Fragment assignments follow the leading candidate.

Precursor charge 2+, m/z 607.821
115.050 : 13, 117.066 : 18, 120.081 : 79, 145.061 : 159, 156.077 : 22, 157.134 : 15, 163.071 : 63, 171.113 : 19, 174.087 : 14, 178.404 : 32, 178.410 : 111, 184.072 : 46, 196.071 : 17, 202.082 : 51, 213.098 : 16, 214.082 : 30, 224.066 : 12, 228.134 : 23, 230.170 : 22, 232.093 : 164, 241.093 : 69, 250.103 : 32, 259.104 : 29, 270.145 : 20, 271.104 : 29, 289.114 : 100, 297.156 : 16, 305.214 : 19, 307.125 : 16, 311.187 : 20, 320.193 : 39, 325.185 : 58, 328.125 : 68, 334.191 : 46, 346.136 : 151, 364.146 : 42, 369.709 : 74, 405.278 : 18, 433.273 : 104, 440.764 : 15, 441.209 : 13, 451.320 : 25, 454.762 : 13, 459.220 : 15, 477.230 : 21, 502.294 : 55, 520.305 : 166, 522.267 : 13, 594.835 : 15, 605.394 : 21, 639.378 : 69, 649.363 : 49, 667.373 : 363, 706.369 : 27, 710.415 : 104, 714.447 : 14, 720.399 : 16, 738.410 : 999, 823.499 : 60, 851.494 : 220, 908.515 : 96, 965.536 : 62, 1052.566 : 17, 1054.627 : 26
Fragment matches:
mz,ion
163.07,y2
250.10,y3
307.13,y4
364.15,y5
477.23,y6
433.27,b1
520.31,b2
667.37,b3
738.41,b4
851.49,b5
908.52,b6
965.54,b7
1052.57,b8
145.06,y2-18
232.09,y3-18
289.11,y4-18
346.14,y5-18
459.22,y6-18
502.29,b2-18
649.36,b3-18
720.40,b4-18
405.28,a1
639.38,a3
710.42,a4
823.50,a5
115.05,internal-GG
171.11,internal-IG
184.07,internal-GGS-18
202.08,internal-GGS
228.13,internal-IGG
259.10,internal-GGSG
120.08,imm(F)
305.21,whole tag
Rank 1: [+304.2071]-QSFAIGGSGS
Match confidence: very strong, 99%
Modified residues: a TMTpro tag on the N-terminus; Chemical formula: C46[13C]7H84N12[15N]2O18; Theoretical neutral mass: 1213.6264 Da; Backbone bonds with an ion: 8 of 9; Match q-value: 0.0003; From protein: Proteasome subunit beta type-6 (PSMB6, P28072); Protein positions: 157-166; Protein's organism: Homo sapiens; Observed mass: 1213.627 Da; Peptide ends: one end was not made by the enzyme; Residues whose order the peaks leave open: G9-S10

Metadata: The sample was taken from Homo sapiens. Sample details: strain: HCT116; material: cell lysate; extract: soluble fraction after 48-58 °C heat gradient; multiplexed treatments: water control, O-acetyl-ADP-ribose, ADP-ribose, nicotinamide, NAD, AMP (1 mM each). For digestion, trypsin was used. Spectra were recorded on Orbitrap Fusion Lumos using HCD fragmentation.